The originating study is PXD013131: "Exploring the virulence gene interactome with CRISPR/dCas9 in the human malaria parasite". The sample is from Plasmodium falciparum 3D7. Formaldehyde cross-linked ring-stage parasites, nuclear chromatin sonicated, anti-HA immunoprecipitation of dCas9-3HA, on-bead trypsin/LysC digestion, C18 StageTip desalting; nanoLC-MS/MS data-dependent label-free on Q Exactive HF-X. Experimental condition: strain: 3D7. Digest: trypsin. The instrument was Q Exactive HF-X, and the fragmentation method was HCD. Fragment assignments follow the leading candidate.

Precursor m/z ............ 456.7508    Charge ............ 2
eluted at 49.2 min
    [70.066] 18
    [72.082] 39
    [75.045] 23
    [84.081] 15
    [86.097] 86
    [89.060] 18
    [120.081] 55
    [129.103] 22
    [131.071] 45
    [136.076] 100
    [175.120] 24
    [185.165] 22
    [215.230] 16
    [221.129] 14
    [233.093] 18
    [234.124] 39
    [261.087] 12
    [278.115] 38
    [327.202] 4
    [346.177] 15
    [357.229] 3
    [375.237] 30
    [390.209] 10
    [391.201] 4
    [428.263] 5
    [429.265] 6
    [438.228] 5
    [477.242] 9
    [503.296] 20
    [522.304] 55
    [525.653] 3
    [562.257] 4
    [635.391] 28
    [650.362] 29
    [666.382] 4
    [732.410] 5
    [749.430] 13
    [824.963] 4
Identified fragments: [(175.12, "y1"), (375.24, "y3"), (522.30, "y4"), (635.39, "y5"), (749.43, "y6"), (278.12, "b2"), (391.20, "b3"), (357.23, "y3-18"), (732.41, "y6-17"), (261.09, "b2-17"), (72.08, "immonium V"), (86.10, "immonium L/I"), (120.08, "immonium F"), (136.08, "immonium Y")]
Peptide candidates:
1) YNIFVTR (99%)
Mods: none | Calculated mass: 911.4865 Da | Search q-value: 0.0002 | Precursor neutral mass: 911.487 Da | Stretches of unproven order: V5-T6